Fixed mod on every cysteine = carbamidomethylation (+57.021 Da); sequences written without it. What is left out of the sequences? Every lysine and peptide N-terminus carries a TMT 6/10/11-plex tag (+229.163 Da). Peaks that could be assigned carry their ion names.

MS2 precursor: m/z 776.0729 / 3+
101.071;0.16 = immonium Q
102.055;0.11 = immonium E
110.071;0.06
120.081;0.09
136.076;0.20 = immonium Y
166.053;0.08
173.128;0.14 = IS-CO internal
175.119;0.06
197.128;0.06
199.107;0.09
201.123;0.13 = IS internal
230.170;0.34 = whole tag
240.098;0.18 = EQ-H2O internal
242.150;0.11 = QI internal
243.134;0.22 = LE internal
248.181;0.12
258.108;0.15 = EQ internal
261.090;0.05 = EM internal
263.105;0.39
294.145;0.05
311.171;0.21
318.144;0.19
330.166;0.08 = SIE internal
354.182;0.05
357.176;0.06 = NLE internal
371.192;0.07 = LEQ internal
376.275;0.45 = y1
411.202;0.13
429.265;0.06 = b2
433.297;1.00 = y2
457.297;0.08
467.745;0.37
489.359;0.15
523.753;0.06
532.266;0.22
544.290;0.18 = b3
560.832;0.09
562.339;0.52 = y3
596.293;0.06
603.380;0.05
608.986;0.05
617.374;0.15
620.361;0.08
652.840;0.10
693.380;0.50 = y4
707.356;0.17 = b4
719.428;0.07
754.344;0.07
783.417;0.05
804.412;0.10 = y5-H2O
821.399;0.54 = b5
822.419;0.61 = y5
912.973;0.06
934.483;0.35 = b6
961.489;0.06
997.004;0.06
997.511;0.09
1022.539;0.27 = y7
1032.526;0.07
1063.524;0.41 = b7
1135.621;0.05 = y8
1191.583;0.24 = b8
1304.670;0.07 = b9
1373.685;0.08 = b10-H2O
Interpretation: AQDYNLEQISIEMEGK, probability 99%
Bond coverage: 13 of 15
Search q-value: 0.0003
Organism: Oceanidesulfovibrio marinus
Residues whose order the peaks leave open: A1-Q2, S10-I11

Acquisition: The origin of the sample is Oceanidesulfovibrio marinus. Sample details: run type: fraction series; strain: CS1; material: cells. Protease for the digest: trypsin. Recorded with HCD fragmentation (instrument: Q Exactive Plus).